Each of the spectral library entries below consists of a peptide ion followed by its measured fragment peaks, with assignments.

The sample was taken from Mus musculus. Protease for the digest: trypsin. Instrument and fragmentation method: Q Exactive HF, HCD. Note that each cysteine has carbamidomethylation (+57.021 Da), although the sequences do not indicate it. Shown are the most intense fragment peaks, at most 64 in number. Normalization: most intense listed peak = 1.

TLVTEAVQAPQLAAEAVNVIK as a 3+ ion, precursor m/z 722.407
120.080 0.51
129.102 0.23 [y1-18]
130.086 0.09 [y1-17]
136.075 0.33
143.117 0.06 [int AV-28]
147.112 0.34 [y1]
157.133 0.07
159.091 0.06
171.113 0.08 [int AV]
173.128 0.05 [int VT-28]
175.119 0.31
183.113 0.05 [int VT-18]
183.149 0.08
186.123 0.07 [int VN-28]
187.107 0.06
187.143 1.00 [a2]
198.123 0.09 [int PQ-28]
200.103 0.07 [int QA]
201.087 0.08 [int EA]
201.122 0.28 [int VT]
214.118 0.06 [int VN]
215.138 0.74 [b2]
222.169 0.18
226.117 0.74 [int PQ]
228.133 0.15 [int VQ]
231.096 0.09 [int TE]
242.150 0.05 [int QL]
245.128 0.07
260.196 0.34 [y2]
285.156 0.06 [int AVN]
297.157 0.07 [int QAP]
298.138 0.05
299.170 0.15 [int AVQ]
300.154 0.06 [int EAV]
302.134 0.19 [int TEA]
303.176 0.14
312.153 0.06
314.207 0.15 [b3]
316.149 0.06
339.202 0.23 [int PQL]
376.257 0.16
401.201 0.18 [int VTEA]
410.239 0.05 [int APQL]
450.246 0.17
463.217 0.07
473.306 0.15 [y4]
521.280 0.08
557.776 0.06
572.370 0.12 [y5]
597.327 0.17 [b6-18]
615.330 0.17 [b6]
636.309 0.18
643.409 0.17 [y6]
660.261 0.06
714.393 0.07 [b7]
729.387 0.06
772.453 0.23 [y7]
843.491 0.40 [y8]
895.479 0.06 [b9-18]
899.417 0.05
913.490 0.15 [b9]
914.519 0.44 [y9]
1027.611 0.22 [y10]
1252.731 0.25 [y12]
Est. probability: 0.99

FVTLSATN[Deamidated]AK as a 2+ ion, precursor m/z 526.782
120.081 1.00 [imm. F]
120.090 0.03
127.087 0.02
129.102 0.27 [y1-18]
130.086 0.13 [y1-17]
136.075 0.31
141.102 0.03
147.112 0.19 [y1]
158.092 0.07
159.076 0.02 [int SA]
159.091 0.02
166.060 0.02
173.092 0.03 [int AT]
173.128 0.07
175.118 0.31
183.112 0.03
183.149 0.03
187.107 0.02
187.143 0.10 [int TL-28]
191.118 0.02
199.180 0.03
200.084 0.02
200.139 0.03 [y2-18]
201.123 0.06 [y2-17]
212.101 0.09
215.138 0.06 [int TL]
218.149 0.23 [y2]
219.112 0.02
219.149 0.42 [a2]
223.154 0.06
223.573 0.05
226.153 0.02
233.164 0.03
240.097 0.09
247.143 0.09 [b2]
249.096 0.02
249.122 0.02
251.149 0.07
272.170 0.02
286.669 0.03
288.119 0.02 [int ATN[Deamidated]]
288.201 0.09
312.175 0.02
322.186 0.10
330.178 0.02 [b3-18]
333.175 0.09 [y3]
355.197 0.02
434.224 0.05 [y4]
435.268 0.09
458.212 0.02
505.261 0.03 [y5]
507.193 0.03
572.331 0.15
592.293 0.13 [y6]
603.299 0.06
660.363 0.02
683.363 0.03
700.383 0.07
705.372 0.02 [y7]
750.367 0.06
788.409 0.03 [y8-18]
806.424 0.12 [y8]
813.456 0.03
922.411 0.06
Est. probability: 0.99

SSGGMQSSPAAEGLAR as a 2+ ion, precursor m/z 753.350
129.102 0.14
130.086 0.03
136.075 0.03
141.102 0.06 [int PA-28]
147.076 0.02 [a2]
147.112 0.07
157.060 0.03 [b2-18]
161.073 0.03 [int GM-28]
169.096 0.26 [int PA]
175.118 0.15 [y1]
189.069 0.04 [int GM]
189.087 0.07
197.127 0.03
198.086 0.03 [int QS-18]
202.082 0.08 [int SGG]
213.086 0.10
214.082 0.03 [b3-18]
216.097 0.06 [int QS]
217.081 0.15
223.496 0.05
230.113 0.06
240.133 0.25 [int PAA]
246.089 0.03 [int GGM]
246.156 0.05 [y2]
257.124 0.06
258.145 0.02
260.105 0.09 [int MQ]
271.104 0.07 [b4-18]
289.112 0.17 [b4]
300.118 0.26
311.171 0.03
318.129 0.11
344.155 0.33
369.177 0.03 [int PAAE]
371.153 0.12
374.145 0.05 [int GGMQ]
392.155 0.02
392.719 0.03 [y8^2]
400.142 0.07
402.144 0.06 [b5-18]
408.223 0.03
416.260 0.22 [y4]
420.154 0.08 [b5]
437.177 0.06
472.276 0.18
479.261 0.08
545.303 0.07 [y5]
616.341 0.10 [y6]
640.366 0.25
687.377 0.06 [y7]
711.402 0.06
735.365 0.06
784.427 1.00 [y8]
871.460 0.47 [y9]
879.488 0.42
922.468 0.03
950.526 0.07
958.490 0.71 [y10]
1021.560 0.03
1068.544 0.03 [y11-18]
1069.525 0.17 [y11-17]
1086.547 0.32 [y11]
1118.618 0.23
1263.609 0.03
Est. probability: 0.99

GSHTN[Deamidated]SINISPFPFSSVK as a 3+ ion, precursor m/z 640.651
120.081 0.50 [imm. F]
129.102 0.25 [y1-18]
130.065 0.06
130.086 0.13 [y1-17]
131.118 0.18
136.075 0.12
147.112 0.18 [y1]
157.133 0.10
159.091 0.32
173.128 0.10
175.118 0.15
185.091 0.11
185.164 0.10
200.138 0.08
201.122 0.09
213.086 0.11
217.133 0.32
222.331 0.07
228.134 0.11
232.139 0.08
233.164 0.06
235.108 0.07
244.165 0.10
245.128 0.19
246.126 0.06
253.074 0.77
274.119 0.08
281.069 1.00
282.117 0.07 [b3]
297.154 0.06
332.158 0.11 [int SPF]
333.186 0.10
335.658 0.07
383.168 0.10 [b4]
401.179 0.10
406.677 0.06 [b8^2]
420.246 0.10 [y4]
439.153 0.08
462.271 0.11
467.147 0.14
480.259 0.11
500.248 0.07
567.212 0.12 [b6-18]
567.312 0.06 [y5]
585.214 0.12
611.294 0.25
664.363 0.62 [y6]
669.203 0.11
680.298 0.10 [b7-18]
684.344 0.08
698.307 0.06 [b7]
726.323 0.17
794.337 0.09 [b8-18]
797.425 0.09
811.431 0.13 [y7]
812.345 0.46 [b8]
813.351 0.64
908.486 0.51 [y8]
925.479 0.09
995.518 0.16 [y9]
999.433 0.28
1009.507 0.34
1020.513 0.06
1021.513 0.08
Est. probability: 0.95

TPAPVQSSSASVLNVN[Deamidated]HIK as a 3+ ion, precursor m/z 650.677
120.081 0.33
129.065 0.09
129.091 0.08
129.102 1.00 [y1-18]
130.086 0.17 [y1-17]
133.042 0.06
136.075 0.28
141.102 0.22
147.112 0.26 [y1]
159.091 0.08
159.112 0.06
169.060 0.17
169.096 0.06
169.132 0.08
171.112 0.19 [a2]
175.118 0.47
185.091 0.07
185.127 0.06
197.128 0.07
198.087 0.06
199.107 0.20 [b2]
201.122 0.10
228.098 0.07
228.133 0.19
232.139 0.09
240.133 0.08
242.185 0.09 [y2-18]
244.093 0.07
260.194 0.17 [y2]
261.157 0.06
269.124 0.10
270.143 0.11 [b3]
272.174 0.11
286.139 0.07
297.117 0.06
304.956 0.07
304.988 0.06
312.176 0.09
325.185 0.08 [int PVQ]
388.435 0.06
397.254 0.17 [y3]
425.260 0.06
466.265 0.07 [b5]
512.279 0.10 [y4]
524.327 0.07
579.286 0.08
594.324 0.11 [b6]
611.358 0.47 [y5]
639.311 0.06
725.392 0.40 [y6]
726.385 0.10
730.339 0.06
748.420 0.08
754.923 0.07
819.431 0.07
837.418 0.09 [b9-18]
838.479 0.36 [y7]
926.453 0.07 [b10]
929.478 0.07
995.473 0.17 [b11-18]
1024.561 0.07 [y9]
1047.429 0.20
1058.523 0.30
1160.676 0.06
Est. probability: 0.95